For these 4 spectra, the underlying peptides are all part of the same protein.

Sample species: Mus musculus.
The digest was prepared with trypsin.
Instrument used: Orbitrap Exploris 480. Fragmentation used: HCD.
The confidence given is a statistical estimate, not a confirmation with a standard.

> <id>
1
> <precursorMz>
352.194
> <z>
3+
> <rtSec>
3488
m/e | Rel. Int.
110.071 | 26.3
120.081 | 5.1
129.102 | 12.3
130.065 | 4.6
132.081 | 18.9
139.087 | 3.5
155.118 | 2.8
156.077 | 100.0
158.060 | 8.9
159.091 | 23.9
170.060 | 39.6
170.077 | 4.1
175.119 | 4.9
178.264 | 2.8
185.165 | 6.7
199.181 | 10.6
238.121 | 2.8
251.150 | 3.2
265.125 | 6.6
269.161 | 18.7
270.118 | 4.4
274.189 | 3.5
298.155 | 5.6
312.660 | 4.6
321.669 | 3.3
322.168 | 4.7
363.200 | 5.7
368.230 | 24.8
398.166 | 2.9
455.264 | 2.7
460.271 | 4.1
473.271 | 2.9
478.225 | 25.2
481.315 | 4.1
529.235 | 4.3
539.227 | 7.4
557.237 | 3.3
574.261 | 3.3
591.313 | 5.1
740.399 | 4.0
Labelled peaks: 156.077 (y1 +H) | 269.161 (y2 +I) | 368.230 (y3 +V) | 481.315 (y4 +I) | 740.399 (y7 +DGS) | 574.261 (b5) | 251.150 (y2-18) | 298.155 (b2-17) | 557.237 (b5-17) | 110.071 (imm(H)) | 159.091 (imm(W))
Best hit: WKDGSIVIH - 0.99

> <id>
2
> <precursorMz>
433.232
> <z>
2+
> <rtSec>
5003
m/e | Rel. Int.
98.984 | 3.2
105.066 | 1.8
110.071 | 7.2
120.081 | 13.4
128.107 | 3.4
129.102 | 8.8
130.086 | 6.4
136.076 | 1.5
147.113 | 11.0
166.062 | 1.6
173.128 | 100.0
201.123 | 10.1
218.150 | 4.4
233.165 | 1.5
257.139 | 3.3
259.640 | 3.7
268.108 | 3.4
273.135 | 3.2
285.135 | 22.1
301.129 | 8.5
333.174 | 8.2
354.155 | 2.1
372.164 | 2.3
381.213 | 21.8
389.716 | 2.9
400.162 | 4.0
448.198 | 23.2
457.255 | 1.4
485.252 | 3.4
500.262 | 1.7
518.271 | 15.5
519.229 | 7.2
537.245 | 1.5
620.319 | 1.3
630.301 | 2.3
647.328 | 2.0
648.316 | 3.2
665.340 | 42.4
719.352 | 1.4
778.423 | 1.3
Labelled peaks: 147.113 (y1 +K) | 218.150 (y2 +A) | 381.213 (y3 +Y) | 518.271 (y4 +H) | 259.640 (y4^2+) | 665.340 (y5 +F) | 333.174 (y5^2+) | 778.423 (y6 +I) | 389.716 (y6^2+) | 201.123 (b2 +SI) | 485.252 (b4 +FH) | 648.316 (b5 +Y) | 719.352 (b6 +A) | 129.102 (y1-18) | 130.086 (y1-17) | 500.262 (y4-18) | 630.301 (b5-18) | 173.128 (a2) | 457.255 (a4) | 620.319 (a5) | 257.139 (internal FH-28) | 273.135 (internal HY-28) | 285.135 (internal FH) | 301.129 (internal HY) | 372.164 (internal HYA) | 448.198 (internal FHY) | 110.071 (imm(H)) | 120.081 (imm(F)) | 136.076 (imm(Y))
Best hit: SIFHYAK - 0.99

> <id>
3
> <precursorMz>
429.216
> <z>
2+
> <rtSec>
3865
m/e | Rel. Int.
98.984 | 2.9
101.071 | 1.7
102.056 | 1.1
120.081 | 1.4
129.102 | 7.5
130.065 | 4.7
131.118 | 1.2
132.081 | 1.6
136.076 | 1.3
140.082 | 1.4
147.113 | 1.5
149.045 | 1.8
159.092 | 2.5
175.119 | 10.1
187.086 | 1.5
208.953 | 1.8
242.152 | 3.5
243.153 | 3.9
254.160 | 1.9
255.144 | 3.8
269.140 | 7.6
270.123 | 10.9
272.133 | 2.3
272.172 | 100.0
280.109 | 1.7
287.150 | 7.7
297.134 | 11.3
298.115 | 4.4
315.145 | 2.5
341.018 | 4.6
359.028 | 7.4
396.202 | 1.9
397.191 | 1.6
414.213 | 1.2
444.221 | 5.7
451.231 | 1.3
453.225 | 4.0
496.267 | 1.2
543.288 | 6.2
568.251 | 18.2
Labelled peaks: 175.119 (y1 +R) | 272.172 (y2 +P) | 444.221 (y4 +GD) | 543.288 (y5 +V) | 315.145 (b2 +QW) | 414.213 (b3 +V) | 254.160 (y2-18) | 255.144 (y2-17) | 297.134 (b2-18) | 298.115 (b2-17) | 396.202 (b3-18) | 397.191 (b3-17) | 453.225 (b4-18) | 568.251 (b5-18) | 101.071 (a1) | 287.150 (a2) | 159.092 (imm(W))
Best hit: QWVGDPR - 0.90

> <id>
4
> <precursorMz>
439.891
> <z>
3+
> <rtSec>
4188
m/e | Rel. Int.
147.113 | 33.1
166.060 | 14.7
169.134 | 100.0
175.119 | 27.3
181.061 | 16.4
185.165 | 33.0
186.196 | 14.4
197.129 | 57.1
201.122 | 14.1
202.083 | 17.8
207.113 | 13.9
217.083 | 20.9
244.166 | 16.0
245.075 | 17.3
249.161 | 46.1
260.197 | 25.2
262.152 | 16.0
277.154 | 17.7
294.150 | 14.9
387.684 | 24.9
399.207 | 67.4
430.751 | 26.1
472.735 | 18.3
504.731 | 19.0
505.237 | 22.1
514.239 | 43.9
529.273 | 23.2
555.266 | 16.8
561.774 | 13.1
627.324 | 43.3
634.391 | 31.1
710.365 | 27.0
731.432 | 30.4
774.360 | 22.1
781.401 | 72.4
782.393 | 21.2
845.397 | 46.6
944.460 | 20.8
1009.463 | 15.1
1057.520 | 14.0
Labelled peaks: 175.119 (y1 +R) | 262.152 (y2 +S) | 399.207 (y3 +H) | 514.239 (y4 +D) | 627.324 (y5 +L) | 774.360 (y6 +M(ox)) | 387.684 (y6^2+) | 845.397 (y7 +A) | 504.731 (y8^2+ +Y) | 197.129 (b2 +PV) | 710.365 (y6-64) | 781.401 (y7-64) | 944.460 (y8-64) | 472.735 (y8-64^2+) | 169.134 (a2) | 249.161 (internal LY-28) | 277.154 (internal LY) | 505.237 (y8^2+ isotope)
Best hit: PVLYAM(ox)LDHSR - 0.99

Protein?
Myelin protein P0 (Mpz, P27573).

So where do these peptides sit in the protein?
SIFHYAK (78-84), QWVGDPR (100-106), WKDGSIVIH (107-115), PVLYAMLDHSR (217-227).

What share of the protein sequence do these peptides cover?
The covered part amounts to 34 of 248 residues (14%).